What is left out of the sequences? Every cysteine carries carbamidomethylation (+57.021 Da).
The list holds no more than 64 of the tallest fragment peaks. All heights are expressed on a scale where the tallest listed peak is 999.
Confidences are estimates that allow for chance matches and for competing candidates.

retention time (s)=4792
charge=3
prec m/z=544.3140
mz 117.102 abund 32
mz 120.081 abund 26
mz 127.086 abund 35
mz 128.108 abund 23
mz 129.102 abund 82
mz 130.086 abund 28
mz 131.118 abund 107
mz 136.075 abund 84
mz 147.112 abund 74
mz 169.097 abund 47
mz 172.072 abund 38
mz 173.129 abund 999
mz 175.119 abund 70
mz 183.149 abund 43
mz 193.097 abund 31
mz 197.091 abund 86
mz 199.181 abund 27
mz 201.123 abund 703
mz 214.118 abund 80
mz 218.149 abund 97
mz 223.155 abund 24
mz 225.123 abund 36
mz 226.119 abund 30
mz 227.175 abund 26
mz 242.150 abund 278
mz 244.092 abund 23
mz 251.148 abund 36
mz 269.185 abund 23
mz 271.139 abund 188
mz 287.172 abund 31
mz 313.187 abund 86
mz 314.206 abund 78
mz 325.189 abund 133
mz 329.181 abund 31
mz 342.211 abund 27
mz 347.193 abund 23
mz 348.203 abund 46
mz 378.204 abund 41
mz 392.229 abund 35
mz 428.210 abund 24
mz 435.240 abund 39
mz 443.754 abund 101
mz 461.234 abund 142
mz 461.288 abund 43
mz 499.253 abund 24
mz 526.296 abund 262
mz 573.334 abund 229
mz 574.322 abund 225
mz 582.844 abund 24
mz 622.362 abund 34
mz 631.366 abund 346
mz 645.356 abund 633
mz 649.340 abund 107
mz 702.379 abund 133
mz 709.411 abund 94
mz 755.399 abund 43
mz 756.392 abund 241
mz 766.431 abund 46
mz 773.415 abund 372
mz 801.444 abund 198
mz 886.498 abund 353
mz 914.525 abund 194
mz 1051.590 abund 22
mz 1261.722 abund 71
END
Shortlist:
1. VNGVPLHLVEPSTLR (very high, 99%)
Chemical formula: C73H123N21O21
Error: -0.0 ppm
Cleavages seen: 11 of 14
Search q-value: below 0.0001
Residues the ladder does not order: P11-L14
Assignments: 631.37 is y11++, 526.30 is y9++, 573.33 is y5, 574.32 is y10-NH3++, 801.44 is y7, 914.53 is y8, 271.14 is b3, 702.38 is y6, 709.41 is y13++, 197.09 is b2-NH3, 214.12 is b2, 1261.72 is y11, 175.12 is y1, 348.20 is PLH internal, 766.43 is y14++, 461.29 is PLHL internal, 622.36 is y11-H2O++, 287.17 is y5++, 582.84 is y10++, 1051.59 is y9

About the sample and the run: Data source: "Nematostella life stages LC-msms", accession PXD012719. The sample is from Nematostella vectensis. The proteins had been digested by trypsin. How were the spectra acquired? On Q Exactive, using HCD.